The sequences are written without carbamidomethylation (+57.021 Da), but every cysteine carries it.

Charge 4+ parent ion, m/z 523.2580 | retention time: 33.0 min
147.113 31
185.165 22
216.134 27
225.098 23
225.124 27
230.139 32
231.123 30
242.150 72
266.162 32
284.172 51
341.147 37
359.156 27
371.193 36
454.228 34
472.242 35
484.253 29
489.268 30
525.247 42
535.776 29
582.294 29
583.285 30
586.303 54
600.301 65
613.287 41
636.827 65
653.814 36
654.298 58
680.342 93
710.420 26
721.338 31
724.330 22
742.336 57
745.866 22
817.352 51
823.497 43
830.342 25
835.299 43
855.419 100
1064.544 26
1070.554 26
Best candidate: LQETQMSTTSKLEEAEHK [99%]
Chemical formula: C86H144N24O34S
Calculated mass: 2088.9997 Da
Mass error: +1.5 ppm
Matched intensity: 65%
Cleavages seen: 14 of 17
Interpreted peaks: 147.113 is y1, 216.134 is internal SK, 225.124 is b2-NH3, 242.150 is b2, 266.162 is y2-H2O, 284.172 is y2, 341.147 is internal QET-H2O, 359.156 is internal QET, 371.193 is b3, 454.228 is b4-H2O, 472.242 is b4, 484.253 is y4, 535.776 is y9++, 582.294 is b5-H2O, 586.303 is y10++, 600.301 is b5, 613.287 is y5, 636.827 is y11++, 680.342 is y12++, 724.330 is y6-H2O, 742.336 is y6, 745.866 is y13++, 855.419 is y7, 1070.554 is y9

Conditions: Species sampled: Homo sapiens. Sample conditions: strain: U2OS; treatment: hydroxyurea; time: 2 h; extract: His10-SUMO-2 conjugate purification (denaturing). The peptides come from proteins digested with trypsin. Fragmentation was done with HCD.